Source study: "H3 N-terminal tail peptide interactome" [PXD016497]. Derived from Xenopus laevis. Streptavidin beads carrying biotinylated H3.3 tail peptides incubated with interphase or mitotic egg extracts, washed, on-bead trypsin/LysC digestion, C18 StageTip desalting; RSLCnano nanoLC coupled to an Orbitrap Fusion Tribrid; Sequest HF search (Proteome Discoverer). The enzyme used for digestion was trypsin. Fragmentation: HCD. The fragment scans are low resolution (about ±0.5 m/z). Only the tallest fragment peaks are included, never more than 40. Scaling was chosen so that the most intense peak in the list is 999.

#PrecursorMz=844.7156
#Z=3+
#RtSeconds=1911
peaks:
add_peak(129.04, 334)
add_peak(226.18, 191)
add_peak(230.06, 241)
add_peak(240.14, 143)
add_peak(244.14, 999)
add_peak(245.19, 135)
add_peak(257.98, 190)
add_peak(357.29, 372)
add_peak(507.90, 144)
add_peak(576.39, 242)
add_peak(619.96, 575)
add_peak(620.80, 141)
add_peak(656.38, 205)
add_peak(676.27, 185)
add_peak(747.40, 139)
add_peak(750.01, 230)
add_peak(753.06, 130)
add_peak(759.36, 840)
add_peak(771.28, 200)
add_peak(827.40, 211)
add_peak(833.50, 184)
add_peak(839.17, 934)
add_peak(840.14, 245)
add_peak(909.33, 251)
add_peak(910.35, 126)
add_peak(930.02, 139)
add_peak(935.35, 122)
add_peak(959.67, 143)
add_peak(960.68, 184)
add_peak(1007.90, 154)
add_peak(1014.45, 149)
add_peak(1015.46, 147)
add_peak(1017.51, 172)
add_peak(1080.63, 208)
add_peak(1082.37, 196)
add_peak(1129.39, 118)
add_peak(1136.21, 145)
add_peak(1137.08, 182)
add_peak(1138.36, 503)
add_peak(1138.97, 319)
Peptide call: EVKELYCYFCCHSNVEVHTTK - 90%
PTMs: none; Error: -1.3 ppm; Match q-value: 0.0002; Protein match: Glycosyltransferase family 92 protein (XB5947713.L, A0A1L8F5Z1); Neutral mass: 2531.125 Da; Order taken from the database: E1-K3, E4-Y8, F9-C11, S13-K21
Explained peaks: {"129.04": "y_1-H2O+", "230.06": "y_2-H2O+", "357.29": "b_3+", "507.90": "y_9++", "576.39": "y_10++", "753.06": "y_13++", "1014.45": "y_9+"}